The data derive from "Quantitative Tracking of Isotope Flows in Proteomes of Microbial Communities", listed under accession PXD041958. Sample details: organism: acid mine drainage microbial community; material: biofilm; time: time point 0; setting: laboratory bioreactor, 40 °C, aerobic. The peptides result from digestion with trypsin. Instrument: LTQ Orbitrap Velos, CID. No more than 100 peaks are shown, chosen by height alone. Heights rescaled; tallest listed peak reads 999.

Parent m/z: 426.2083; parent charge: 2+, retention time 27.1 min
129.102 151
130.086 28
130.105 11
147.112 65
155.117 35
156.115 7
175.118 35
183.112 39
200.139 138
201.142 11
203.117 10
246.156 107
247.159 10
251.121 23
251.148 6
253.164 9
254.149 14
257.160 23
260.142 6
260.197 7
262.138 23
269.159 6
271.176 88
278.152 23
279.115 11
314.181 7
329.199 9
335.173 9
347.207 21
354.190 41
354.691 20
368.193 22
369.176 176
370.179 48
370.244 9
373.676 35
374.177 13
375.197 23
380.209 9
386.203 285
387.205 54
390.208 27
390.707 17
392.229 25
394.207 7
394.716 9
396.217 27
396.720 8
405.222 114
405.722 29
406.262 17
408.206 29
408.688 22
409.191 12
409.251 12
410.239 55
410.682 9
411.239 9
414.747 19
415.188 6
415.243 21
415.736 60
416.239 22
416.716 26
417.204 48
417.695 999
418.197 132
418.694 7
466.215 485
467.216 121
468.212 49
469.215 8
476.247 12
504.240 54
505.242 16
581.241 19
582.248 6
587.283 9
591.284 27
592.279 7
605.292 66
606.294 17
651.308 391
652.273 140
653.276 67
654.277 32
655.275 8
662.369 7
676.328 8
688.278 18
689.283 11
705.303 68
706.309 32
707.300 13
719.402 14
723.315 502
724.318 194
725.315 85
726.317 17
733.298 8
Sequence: KAADMGMK, high
Modifications: none
Precursor error: -2.4 ppm
Intensity explained: 70%
Cleavages seen: 7 of 7
Precursor neutral mass: 850.402 Da
Stretches of unproven order: none
Fragment annotation: 129.10 is y1-H2O | 130.09 is y1-NH3 | 130.11 is y1-H2O M+1 | 147.11 is y1 | 183.11 is b2-NH3 | 200.14 is b2 | 201.14 is b2 M+1 | 253.16 is b3-H2O | 254.15 is b3-NH3 | 260.14 is y2-H2O | 271.18 is b3 | 278.15 is y2 | 335.17 is y3 | 368.19 is b4-H2O | 369.18 is b4-NH3 | 370.18 is b4-NH3 M+1 | 386.20 is b4 | 387.21 is b4 M+1 | 417.20 is precursor-H2O^2+ | 417.70 is precursor-NH3^2+ | 418.20 is precursor-NH3^2+ M+1 | 418.69 is precursor-NH3^2+ M+2 | 466.22 is y4 | 467.22 is y4 M+1 | 581.24 is y5 | 582.25 is y5 M+1 | 652.27 is y6 | 653.28 is y6 M+1 | 654.28 is y6 M+2 | 655.28 is y6 M+3 | 688.28 is b7-NH3 | 689.28 is b7-NH3 M+1 | 705.30 is b7 | 706.31 is b7 M+1 | 723.32 is y7 | 724.32 is y7 M+1 | 725.32 is y7 M+2 | 726.32 is y7 M+3